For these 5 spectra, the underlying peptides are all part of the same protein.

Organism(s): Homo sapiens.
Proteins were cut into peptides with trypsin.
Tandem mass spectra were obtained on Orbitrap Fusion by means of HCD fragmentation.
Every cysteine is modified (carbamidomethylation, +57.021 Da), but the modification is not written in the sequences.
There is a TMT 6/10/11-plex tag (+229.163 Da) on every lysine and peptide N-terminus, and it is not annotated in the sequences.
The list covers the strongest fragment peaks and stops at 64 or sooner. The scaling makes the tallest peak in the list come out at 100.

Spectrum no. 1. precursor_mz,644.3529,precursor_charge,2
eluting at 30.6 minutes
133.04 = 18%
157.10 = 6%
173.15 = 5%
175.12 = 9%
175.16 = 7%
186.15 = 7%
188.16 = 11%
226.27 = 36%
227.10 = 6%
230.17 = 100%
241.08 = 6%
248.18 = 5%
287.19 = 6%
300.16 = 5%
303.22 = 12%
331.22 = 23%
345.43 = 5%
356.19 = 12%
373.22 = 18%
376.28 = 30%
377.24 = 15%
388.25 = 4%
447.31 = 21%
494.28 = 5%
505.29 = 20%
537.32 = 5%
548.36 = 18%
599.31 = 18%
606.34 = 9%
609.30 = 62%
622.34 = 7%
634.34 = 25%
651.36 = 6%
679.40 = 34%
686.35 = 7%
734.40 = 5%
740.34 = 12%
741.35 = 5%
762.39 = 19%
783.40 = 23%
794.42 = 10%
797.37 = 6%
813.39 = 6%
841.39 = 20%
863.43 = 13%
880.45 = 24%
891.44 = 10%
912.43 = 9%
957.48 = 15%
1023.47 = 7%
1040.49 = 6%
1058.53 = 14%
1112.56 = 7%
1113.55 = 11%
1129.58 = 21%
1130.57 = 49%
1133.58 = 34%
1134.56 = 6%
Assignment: TYDMTAK (prob. 0.99)
Interpreted peaks:
ion	m/z
whole tag	230.17
a1	303.22
b1	331.22
y1	376.28
y2	447.31
b2	494.28
y3	548.36
b3	609.30
y4	679.40
b4	740.34
y5	794.42
b5	841.39
b6	912.43
y6	957.48

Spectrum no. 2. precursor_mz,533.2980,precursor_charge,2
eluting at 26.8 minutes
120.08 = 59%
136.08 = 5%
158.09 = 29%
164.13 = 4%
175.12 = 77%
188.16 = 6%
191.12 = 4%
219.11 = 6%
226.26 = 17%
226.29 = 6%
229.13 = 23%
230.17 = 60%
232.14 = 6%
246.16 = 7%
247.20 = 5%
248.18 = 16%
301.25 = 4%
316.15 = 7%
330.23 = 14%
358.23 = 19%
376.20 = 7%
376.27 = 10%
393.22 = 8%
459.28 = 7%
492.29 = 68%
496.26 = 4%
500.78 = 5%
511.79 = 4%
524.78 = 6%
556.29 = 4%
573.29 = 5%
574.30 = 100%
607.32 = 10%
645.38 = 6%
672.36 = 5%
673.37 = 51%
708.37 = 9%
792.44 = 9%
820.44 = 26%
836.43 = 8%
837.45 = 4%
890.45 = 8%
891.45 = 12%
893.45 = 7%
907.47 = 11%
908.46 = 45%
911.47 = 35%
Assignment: QTDVFAR (prob. 0.99)
Interpreted peaks:
ion	m/z
F immonium	120.08
y1-NH3	158.09
y1	175.12
internal FA-CO	191.12
internal FA	219.11
y2-NH3	229.13
whole tag	230.17
y2	246.16
internal TDV	316.15
a1	330.23
b1	358.23
y3-NH3	376.20
y3	393.22
b2	459.28
y4	492.29
p-NH3++	524.78
b3	574.30
y5	607.32
a4	645.38
b4	673.37
y6	708.37
a5	792.44
b5	820.44

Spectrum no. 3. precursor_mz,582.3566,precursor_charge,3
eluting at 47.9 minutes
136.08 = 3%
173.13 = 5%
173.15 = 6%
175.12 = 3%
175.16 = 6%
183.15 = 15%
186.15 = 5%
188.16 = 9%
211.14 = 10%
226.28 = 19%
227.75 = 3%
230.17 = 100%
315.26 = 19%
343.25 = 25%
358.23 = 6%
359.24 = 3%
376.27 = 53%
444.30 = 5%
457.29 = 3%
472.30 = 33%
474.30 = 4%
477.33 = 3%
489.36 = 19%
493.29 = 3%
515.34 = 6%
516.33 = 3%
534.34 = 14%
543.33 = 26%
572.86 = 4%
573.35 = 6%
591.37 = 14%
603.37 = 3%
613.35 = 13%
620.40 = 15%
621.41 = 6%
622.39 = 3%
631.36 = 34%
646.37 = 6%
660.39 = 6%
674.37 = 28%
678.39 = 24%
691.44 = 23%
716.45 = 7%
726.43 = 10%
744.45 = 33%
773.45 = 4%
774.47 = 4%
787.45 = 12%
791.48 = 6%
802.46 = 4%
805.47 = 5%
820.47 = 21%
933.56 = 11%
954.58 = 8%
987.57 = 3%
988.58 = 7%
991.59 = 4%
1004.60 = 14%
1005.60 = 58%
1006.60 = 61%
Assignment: QVSSIPIISGGTK (prob. 0.99)
Interpreted peaks:
ion	m/z
whole tag	230.17
b1	358.23
y1-NH3	359.24
y1	376.27
b2	457.29
y2	477.33
a3	516.33
y3	534.34
y4-H2O	573.35
y4	591.37
b4-H2O	613.35
b4	631.36
y5-H2O	660.39
y5	678.39
a5	716.45
b5-H2O	726.43
b5	744.45
y6	791.48
b7	954.58

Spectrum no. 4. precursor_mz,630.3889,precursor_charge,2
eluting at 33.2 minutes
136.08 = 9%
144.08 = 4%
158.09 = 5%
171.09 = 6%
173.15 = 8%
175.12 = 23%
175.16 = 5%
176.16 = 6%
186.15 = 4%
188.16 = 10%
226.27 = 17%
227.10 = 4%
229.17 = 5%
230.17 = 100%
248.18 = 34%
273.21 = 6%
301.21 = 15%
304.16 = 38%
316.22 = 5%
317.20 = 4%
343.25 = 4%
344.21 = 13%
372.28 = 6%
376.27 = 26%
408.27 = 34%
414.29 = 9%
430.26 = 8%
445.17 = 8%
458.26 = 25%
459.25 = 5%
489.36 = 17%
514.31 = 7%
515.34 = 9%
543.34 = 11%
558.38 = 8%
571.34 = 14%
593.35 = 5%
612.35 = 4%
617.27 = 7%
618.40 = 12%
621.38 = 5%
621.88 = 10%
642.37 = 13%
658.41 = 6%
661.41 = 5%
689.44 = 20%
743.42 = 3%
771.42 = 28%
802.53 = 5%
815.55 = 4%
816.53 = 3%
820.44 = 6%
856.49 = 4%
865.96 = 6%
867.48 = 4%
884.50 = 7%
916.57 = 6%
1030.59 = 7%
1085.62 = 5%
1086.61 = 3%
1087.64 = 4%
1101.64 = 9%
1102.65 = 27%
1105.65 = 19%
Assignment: NNIAEIK (prob. 0.99)
Interpreted peaks:
ion	m/z
whole tag	230.17
a1	316.22
b1	344.21
y1	376.27
a2	430.26
b2	458.26
y2	489.36
a3	543.34
b3	571.34
y3	618.40
p-H2O++	621.38
p-NH3++	621.88
b4	642.37
y4	689.44
a5	743.42
b5	771.42
y5	802.53
b6-NH3	867.48
b6	884.50
y6	916.57

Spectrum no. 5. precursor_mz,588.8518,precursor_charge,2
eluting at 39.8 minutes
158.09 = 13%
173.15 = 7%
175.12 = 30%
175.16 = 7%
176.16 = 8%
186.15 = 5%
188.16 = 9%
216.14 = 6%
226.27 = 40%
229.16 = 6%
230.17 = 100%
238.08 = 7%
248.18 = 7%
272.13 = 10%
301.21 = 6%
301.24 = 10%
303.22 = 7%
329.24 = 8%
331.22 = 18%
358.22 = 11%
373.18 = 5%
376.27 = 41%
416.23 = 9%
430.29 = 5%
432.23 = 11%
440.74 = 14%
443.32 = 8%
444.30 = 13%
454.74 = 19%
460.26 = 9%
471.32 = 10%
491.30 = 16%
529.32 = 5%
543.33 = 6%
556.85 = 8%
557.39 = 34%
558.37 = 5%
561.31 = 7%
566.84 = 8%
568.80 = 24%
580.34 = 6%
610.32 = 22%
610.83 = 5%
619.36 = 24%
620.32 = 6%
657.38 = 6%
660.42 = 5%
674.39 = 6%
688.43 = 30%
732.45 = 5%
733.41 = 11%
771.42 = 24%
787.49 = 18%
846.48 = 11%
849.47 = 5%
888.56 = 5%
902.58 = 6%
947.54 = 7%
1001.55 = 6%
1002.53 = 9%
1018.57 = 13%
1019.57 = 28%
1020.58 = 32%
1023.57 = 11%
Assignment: TILMVTNR (prob. 0.99)
Interpreted peaks:
ion	m/z
y1-NH3	158.09
y1	175.12
whole tag	230.17
y2-NH3	272.13
a1	303.22
b1	331.22
y3-NH3	373.18
b2	444.30
b3	557.39
p-NH3++	580.34
y5	620.32
b4	688.43
y6	733.41
b5	787.49
y7	846.48

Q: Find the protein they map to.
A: Intermembrane lipid transfer protein VPS13C (VPS13C, Q709C8).